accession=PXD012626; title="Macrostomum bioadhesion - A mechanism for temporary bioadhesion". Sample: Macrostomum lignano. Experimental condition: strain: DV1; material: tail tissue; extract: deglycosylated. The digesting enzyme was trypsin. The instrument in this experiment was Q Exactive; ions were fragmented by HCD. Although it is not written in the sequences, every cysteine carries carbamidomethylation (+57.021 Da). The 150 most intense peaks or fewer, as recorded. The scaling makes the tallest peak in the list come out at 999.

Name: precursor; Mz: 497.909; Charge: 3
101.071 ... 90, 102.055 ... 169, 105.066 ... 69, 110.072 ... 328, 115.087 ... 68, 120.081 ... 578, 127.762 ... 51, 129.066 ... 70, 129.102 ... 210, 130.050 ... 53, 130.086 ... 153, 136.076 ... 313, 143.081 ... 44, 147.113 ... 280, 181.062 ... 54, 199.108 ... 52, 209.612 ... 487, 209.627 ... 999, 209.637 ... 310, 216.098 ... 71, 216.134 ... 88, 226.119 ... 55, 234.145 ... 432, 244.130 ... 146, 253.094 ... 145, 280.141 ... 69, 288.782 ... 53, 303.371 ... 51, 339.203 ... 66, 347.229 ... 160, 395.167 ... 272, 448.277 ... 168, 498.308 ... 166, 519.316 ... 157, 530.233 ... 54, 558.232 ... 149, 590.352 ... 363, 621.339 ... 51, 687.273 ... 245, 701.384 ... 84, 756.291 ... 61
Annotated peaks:
147.113,y1
234.145,y2
347.229,y3
448.277,y4
519.316,y5
590.352,y6
143.081,b2
280.141,b3
395.167,b4
558.232,b5
687.273,b6
129.102,y1-H2O
130.086,y1-NH3
216.134,y2-H2O
701.384,y7-NH3
756.291,b7-H2O
115.087,a2
530.233,a5
216.098,int SQ
226.119,int AAT-H2O
244.130,int AAT
253.094,int HD
101.071,Q immonium
102.055,E immonium
110.072,H immonium
136.076,Y immonium
Shortlist:
1) AAHDYESQAATLSK (prob. 99%)
Elemental formula: C63H98N18O24
Intensity explained: 58%
Bond coverage: 11 of 13
Measured neutral mass: 1490.705 Da
Order not shown by the fragments: S7-Q8